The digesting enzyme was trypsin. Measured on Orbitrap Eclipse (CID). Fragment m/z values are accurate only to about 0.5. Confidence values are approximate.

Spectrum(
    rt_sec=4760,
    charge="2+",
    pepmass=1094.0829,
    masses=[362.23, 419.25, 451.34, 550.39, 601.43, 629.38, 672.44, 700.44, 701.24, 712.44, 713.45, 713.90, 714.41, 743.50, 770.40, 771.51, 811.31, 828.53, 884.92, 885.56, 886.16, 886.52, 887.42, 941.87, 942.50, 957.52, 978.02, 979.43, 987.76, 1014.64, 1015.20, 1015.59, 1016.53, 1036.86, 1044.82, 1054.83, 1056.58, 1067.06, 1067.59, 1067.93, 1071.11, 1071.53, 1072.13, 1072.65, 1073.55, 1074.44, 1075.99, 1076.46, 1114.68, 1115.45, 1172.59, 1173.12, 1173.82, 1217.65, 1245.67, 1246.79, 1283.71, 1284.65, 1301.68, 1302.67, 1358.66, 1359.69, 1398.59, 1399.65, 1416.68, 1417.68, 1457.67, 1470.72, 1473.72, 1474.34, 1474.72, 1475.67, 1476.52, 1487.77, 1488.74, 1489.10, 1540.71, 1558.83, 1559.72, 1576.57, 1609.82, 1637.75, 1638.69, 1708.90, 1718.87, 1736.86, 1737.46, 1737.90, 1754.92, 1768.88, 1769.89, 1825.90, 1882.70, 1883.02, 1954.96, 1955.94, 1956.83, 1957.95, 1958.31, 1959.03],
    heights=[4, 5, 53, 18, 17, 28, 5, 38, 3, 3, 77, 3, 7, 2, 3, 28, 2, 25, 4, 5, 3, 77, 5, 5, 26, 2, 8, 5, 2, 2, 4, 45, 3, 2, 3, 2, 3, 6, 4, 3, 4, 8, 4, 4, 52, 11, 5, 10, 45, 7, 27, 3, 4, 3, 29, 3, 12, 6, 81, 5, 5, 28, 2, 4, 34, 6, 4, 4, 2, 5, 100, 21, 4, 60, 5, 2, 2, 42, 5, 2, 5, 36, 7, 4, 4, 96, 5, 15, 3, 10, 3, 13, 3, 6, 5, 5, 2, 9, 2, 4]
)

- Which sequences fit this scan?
  (+304.21)-GGPLAADEVMNDYVK(+304.21) - 0.99

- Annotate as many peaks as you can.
  b12 = 1474.72; b14 = 1736.86; y8 = 1301.68; y3 = 713.45; b7 = 886.52; y10 = 1487.77; y1 = 451.34; y6 = 1073.55; b9 = 1114.68; b8 = 1015.59; y11 = 1558.83; b5 = 700.44; b13 = 1637.75; y9 = 1416.68; b10 = 1245.67; b6 = 771.51; b11 = 1359.69; b4 = 629.38; y7 = 1172.59; y5 = 942.50; y4 = 828.53; b12 isotope = 1475.67; y2 = 550.39; a4 = 601.43; y14 = 1825.90; y8-H2O = 1283.71; y6 isotope = 1074.44; y13 = 1768.88; b13 isotope = 1638.69; y9 isotope = 1417.68; y8 isotope = 1302.67; b2 = 419.25; a5 = 672.44; b7 isotope = 887.42; a13 = 1609.82; y10 isotope = 1488.74; y11 isotope = 1559.72; b1 = 362.23; b12-NH3 = 1457.67; y9-NH3 = 1399.65; a14 = 1708.90; b14-H2O = 1718.87; y10-NH3 = 1470.72; b5 isotope = 701.24; y6-NH3 = 1056.58; b10 isotope = 1246.79; b8 isotope = 1016.53; y13 isotope = 1769.89; a10 = 1217.65; y11-H2O = 1540.71; a6 = 743.50

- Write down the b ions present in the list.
  b1, b2, b4, b5, b6, b7, b8, b9, b10, b11, b12, b13 and b14.

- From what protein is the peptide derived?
  Iron(III) dicitrate transport system, periplasmic iron-binding protein FecB (KY5_3421, A0A291Q9R6), residues 313 to 327.

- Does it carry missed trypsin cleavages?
  There are none.